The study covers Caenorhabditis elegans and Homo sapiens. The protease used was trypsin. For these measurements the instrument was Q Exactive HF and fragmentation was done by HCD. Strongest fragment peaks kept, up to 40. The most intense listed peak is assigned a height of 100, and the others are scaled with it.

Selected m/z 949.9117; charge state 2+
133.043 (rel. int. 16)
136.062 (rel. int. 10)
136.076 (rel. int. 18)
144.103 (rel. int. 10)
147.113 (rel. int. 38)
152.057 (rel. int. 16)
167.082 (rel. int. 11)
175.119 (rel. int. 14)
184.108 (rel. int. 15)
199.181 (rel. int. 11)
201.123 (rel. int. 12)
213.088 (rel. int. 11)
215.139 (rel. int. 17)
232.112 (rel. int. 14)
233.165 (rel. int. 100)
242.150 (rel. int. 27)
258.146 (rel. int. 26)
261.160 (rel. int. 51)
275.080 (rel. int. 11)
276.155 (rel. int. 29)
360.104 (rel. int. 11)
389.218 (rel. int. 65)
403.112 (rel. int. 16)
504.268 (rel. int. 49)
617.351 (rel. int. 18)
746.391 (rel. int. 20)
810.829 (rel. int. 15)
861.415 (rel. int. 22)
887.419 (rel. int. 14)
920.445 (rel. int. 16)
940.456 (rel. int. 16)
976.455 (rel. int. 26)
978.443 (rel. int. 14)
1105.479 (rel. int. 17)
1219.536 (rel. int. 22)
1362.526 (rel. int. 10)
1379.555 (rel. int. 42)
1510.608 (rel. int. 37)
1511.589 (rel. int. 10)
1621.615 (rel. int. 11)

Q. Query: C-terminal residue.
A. The residue is lysine (K).

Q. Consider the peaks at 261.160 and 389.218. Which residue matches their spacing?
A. For a gap of 128.058, the match is glutamine (Q), with residue mass 128.059.

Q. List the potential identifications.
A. FLQMC[Carbamidomethyl]NEDDEIDLEK, probability 0.99

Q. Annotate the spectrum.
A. imm C(cam) = 133.043; y1 = 147.113; a2 = 233.165; internal-LQ = 242.150; y2-H2O = 258.146; b2 = 261.160; internal-C[Carbamidomethyl]N = 275.080; y2 = 276.155; internal-EDD = 360.104; b3 = 389.218; y4 = 504.268; y5 = 617.351; y6 = 746.391; y13-H2O^2 = 810.829; y7 = 861.415; y8 = 976.455; y9 = 1105.479; y10 = 1219.536; y11-NH3 = 1362.526; y11 = 1379.555; b12 = 1510.608; y13-NH3 = 1621.615